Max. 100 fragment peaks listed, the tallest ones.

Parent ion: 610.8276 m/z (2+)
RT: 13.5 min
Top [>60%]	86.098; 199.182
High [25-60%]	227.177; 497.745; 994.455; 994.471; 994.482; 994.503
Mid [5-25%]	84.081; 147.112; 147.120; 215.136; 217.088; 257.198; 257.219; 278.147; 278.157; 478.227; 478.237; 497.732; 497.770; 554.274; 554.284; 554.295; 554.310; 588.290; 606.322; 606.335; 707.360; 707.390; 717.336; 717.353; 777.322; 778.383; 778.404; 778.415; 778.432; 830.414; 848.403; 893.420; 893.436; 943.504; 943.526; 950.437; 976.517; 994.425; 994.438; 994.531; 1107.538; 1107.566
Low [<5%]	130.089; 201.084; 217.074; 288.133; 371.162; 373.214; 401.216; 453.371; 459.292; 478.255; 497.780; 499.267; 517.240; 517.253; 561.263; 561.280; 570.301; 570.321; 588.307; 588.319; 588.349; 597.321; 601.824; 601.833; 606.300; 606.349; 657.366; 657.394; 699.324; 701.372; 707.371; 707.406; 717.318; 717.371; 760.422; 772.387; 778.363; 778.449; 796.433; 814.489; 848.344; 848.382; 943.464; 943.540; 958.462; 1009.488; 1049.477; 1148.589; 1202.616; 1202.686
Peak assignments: y1 +K at 147.112, y4 +AEM at 478.237, y5 +K at 606.322, y6 +T at 707.371, y7 +A at 778.415, y8 +D at 893.436, y9 +T at 994.482, y9^2+ at 497.745, y10 +I at 1107.566, y10^2+ at 554.284, b2 +II at 227.177, b9 at 943.504, y5-H2O at 588.319, b6-H2O at 597.321, a2 at 199.182, precursor-H2O^2+ at 601.824, AE internal at 201.084, IT internal at 215.136, K-NH3 immonium at 84.081, L/I immonium at 86.098
Putative peptide: IITDATKAEMK (0.99)
PTMs: none
Calculated monoisotopic mass: 1219.6482 Da
Precursor mass error: -6.2 ppm
Bond coverage: 9 of 10
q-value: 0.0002
From protein: Ketol-acid reductoisomerase (NADP(+)) (ilvC, A0A423UYU1)
Residues: 266-276
Protein's organism: Streptomyces globisporus

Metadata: Sample: Streptomyces globisporus. The sample: material: mycelium; setting: rhizosphere isolate of wild medicinal plants; medium: ISP-4 broth; time: 3 days growth; extract: intracellular proteins, tryptic digest. The digesting enzyme was trypsin. What were the spectra measured on? TripleTOF 5600.